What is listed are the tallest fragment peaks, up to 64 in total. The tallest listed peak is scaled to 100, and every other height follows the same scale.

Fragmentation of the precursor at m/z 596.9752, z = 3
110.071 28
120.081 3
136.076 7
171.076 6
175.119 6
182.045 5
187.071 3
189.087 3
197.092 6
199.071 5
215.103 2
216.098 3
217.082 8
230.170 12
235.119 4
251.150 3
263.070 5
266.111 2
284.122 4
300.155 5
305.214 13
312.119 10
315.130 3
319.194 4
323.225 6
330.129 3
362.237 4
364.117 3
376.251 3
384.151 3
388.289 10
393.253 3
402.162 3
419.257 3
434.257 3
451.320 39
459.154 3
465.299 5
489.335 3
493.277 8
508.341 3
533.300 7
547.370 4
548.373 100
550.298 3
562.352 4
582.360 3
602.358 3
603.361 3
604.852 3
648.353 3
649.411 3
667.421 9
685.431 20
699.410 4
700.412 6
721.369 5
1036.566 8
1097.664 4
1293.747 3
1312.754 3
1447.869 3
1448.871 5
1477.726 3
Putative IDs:
1. [Acetyl]-ATDM[Oxidation]SQGELIHPK[TMTpro] (confidence 0.99)
Mods: acetylation on the N-terminus, oxidation on M4 and a TMTpro tag on K13 | Calculated monoisotopic mass: 1787.9048 Da | Mass error: -0.6 ppm | Bonds covered: 7 of 12 | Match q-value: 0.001 | Taxon: Mus musculus | Precursor neutral mass: 1787.904 Da
Peaks accounted for:
110.071 28 immonium H
120.081 3 unassigned
136.076 7 unassigned
171.076 6 unassigned
175.119 6 unassigned
182.045 5 unassigned
187.071 3 int(GE)
189.087 3 int(TD-CO)
197.092 6 b2-H2O
199.071 5 int(TD-H2O)
215.103 2 b2
216.098 3 int(SQ)
217.082 8 int(TD)
230.170 12 unassigned
235.119 4 int(HP)
251.150 3 int(IH)
263.070 5 int(DM[Oxidation])
266.111 2 unassigned
284.122 4 unassigned
300.155 5 int(GEL)
305.214 13 whole tag
312.119 10 b3-H2O
315.130 3 int(QGE)
319.194 4 unassigned
323.225 6 unassigned
330.129 3 b3
362.237 4 unassigned
364.117 3 int(TDM[Oxidation])
376.251 3 unassigned
384.151 3 unassigned
388.289 10 unassigned
393.253 3 unassigned
402.162 3 int(SQGE)
419.257 3 unassigned
434.257 3 unassigned
451.320 39 y1
459.154 3 b4-H2O
465.299 5 unassigned
489.335 3 unassigned
493.277 8 int(ELIH)
508.341 3 unassigned
533.300 7 unassigned
547.370 4 unassigned
548.373 100 y2
550.298 3 unassigned
562.352 4 unassigned
582.360 3 unassigned
602.358 3 unassigned
603.361 3 unassigned
604.852 3 y8-NH3^2
648.353 3 unassigned
649.411 3 unassigned
667.421 9 y3-H2O
685.431 20 y3
699.410 4 unassigned
700.412 6 unassigned
721.369 5 unassigned
1036.566 8 unassigned
1097.664 4 y7
1293.747 3 unassigned
1312.754 3 y9
1447.869 3 unassigned
1448.871 5 unassigned
1477.726 3 unassigned

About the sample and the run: The material is from Mus musculus. Sample details: material: chondrocytes; extract: total protein (unenriched); fraction: 01. Proteins were subjected to digestion with trypsin. Source instrument: Orbitrap Fusion Lumos.